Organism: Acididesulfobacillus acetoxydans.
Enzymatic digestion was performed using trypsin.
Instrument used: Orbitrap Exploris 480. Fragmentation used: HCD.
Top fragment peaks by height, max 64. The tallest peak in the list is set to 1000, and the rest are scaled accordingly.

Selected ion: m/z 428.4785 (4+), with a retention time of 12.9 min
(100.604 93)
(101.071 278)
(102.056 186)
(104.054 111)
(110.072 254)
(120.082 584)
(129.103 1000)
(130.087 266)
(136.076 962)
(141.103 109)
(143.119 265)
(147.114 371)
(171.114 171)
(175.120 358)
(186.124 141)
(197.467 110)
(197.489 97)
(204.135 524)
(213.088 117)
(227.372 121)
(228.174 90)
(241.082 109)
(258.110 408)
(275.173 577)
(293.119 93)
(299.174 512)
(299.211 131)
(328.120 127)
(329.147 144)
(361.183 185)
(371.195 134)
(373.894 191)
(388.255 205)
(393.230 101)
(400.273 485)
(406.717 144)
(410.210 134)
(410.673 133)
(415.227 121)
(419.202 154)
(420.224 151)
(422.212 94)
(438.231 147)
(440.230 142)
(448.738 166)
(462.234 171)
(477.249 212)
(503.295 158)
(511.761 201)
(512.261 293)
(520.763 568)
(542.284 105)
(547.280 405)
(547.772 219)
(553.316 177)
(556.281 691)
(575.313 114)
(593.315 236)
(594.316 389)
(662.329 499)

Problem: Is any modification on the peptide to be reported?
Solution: No, nothing to report.

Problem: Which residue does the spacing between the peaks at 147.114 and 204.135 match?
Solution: A residue mass of 57.021, that of glycine (G), matches the observed gap of 57.021.

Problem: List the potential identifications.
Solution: KGLYEPAHGSAPDIAGK (very high)

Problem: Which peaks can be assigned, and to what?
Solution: E immonium at 102.056 | H immonium at 110.072 | y(1)-H2O at 129.103 | y(1)-NH3 at 130.087 | Y immonium at 136.076 | b(3)-H2O²⁺ at 141.103 | internal GL-CO at 143.119 | y(1) at 147.114 | internal GL at 171.114 | b(2) at 186.124 | y(2) at 204.135 | internal PD at 213.088 | y(3) at 275.173 | b(3) at 299.211 | b(11)³⁺ at 371.195 | y(4) at 388.255 | b(8)-NH3²⁺ at 440.230 | b(8)²⁺ at 448.738 | b(9)²⁺ at 477.249 | b(10)-H2O²⁺ at 511.761 | y(11)²⁺ at 512.261 | b(10)²⁺ at 520.763 | b(11)-H2O²⁺ at 547.280 | b(11)-NH3²⁺ at 547.772 | b(11)²⁺ at 556.281 | b(13)²⁺ at 662.329